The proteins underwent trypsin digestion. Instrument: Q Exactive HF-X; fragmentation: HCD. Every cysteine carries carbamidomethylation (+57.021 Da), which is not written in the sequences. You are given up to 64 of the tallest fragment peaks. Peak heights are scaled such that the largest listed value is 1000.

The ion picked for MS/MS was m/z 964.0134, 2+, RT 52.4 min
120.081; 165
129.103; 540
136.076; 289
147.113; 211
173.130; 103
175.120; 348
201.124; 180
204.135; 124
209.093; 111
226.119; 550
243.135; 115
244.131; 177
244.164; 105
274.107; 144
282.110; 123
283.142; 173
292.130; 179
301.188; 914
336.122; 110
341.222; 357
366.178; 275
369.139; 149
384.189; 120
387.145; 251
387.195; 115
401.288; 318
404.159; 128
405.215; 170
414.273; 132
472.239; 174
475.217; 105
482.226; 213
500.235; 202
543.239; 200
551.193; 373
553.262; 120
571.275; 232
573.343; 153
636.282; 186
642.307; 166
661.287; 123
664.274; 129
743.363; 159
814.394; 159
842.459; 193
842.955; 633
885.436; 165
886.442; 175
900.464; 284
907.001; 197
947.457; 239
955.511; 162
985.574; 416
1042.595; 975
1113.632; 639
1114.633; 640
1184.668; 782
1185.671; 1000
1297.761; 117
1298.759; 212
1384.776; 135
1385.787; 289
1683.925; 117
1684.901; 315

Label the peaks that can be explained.
175.120	y1
401.288	y3
573.343	y5
985.574	y9
1042.595	y10
1113.632	y11
1184.668	y12
1297.761	y13
1384.776	y14
1683.925	y17
842.459	y17²⁺
244.131	b2
543.239	b5
743.363	b7
814.394	b8
885.436	b9
226.119	b2-H2O
955.511	parent-NH3²⁺
500.235	internal PSDSI
571.275	internal PSDSIA
886.442	b9 iso1
1114.633	y11 iso1
1185.671	y12 iso1

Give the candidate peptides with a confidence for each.
1. DKPSDSIAAGPTTLGDLLR, probability 99%

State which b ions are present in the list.
b2, b5, b7, b8 and b9.

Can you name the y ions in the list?
y1, y3, y5, y9, y10, y11, y12, y13, y14 and y17.

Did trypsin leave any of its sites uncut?
Missed sites: 0.